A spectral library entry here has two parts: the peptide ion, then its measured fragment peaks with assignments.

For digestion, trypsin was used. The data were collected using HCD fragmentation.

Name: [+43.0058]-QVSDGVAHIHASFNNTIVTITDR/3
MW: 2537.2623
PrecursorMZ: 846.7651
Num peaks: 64
101.071 23 imm. Q
110.071 100 imm. H
120.081 26 imm. F
129.066 15
129.102 26
130.086 8
136.076 19
144.077 31 a1
147.113 14
166.062 7
169.134 12
172.072 99 b1
175.119 39 y1
183.113 8
185.165 7
197.129 6
200.139 10
209.092 7
209.104 7 internal-AH
223.156 23 internal-HI-CO
226.119 20
228.135 7 internal-GVA
233.129 8
251.151 20 internal-HI
261.124 7
271.140 20 b2
272.176 13
300.172 12
341.146 7 b3-NH3
387.199 24
391.194 10 y3
504.279 8 y4
513.195 6 b5-NH3
567.253 11
605.326 31 y5
666.323 6
675.314 6
680.336 10
704.395 51 y6
789.406 8
794.908 9 y14++
817.479 27 y7
871.433 8
888.434 6
918.528 17 y8
919.982 9 y16++
955.499 11 y17++
958.523 6
959.519 10
1032.573 12 y9
1033.550 17 y19++
1091.057 10 y20++
1126.064 11 y21-NH3++
1134.575 36 y21++
1146.616 13 y10
1175.602 6 y22-NH3++
1184.108 20 y22++
1293.590 14
1294.568 13
1306.645 25
1380.715 20 y12
1451.753 20 y13
1588.810 26 y14
1701.894 7 y15
Conf.: 85%

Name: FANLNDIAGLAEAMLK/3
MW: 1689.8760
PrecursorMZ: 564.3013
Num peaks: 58
101.071 12
102.055 13 imm. E
110.071 9
110.387 8
115.087 9
120.081 100 imm. F
123.828 10
129.102 14 y1-H2O
143.118 23
147.113 12 y1
156.547 9
157.133 27
166.086 12
171.150 7
173.129 17
175.119 11
183.575 9
200.139 8
201.088 19
201.124 15
219.113 14 b2
227.275 79
228.135 14
235.108 10
242.150 11 internal-IAG
245.128 19
260.197 18 y2
272.124 22 internal-AEA
284.135 10
305.374 8
319.173 16
333.156 32 b3
353.146 10
358.212 45
391.237 19 y3
418.243 11
432.258 18
443.304 11
455.213 24
462.274 29 y4
471.296 28
480.246 10
519.289 39
558.661 8
568.350 17
591.319 15 y5
658.284 19 b6-NH3
662.353 60 y6
666.358 49
675.310 35 b6
775.436 13 y7
832.461 33 y8
903.499 30 y9
925.500 10
1162.366 10
1388.302 10
1548.124 9
1601.999 10
Conf.: 99%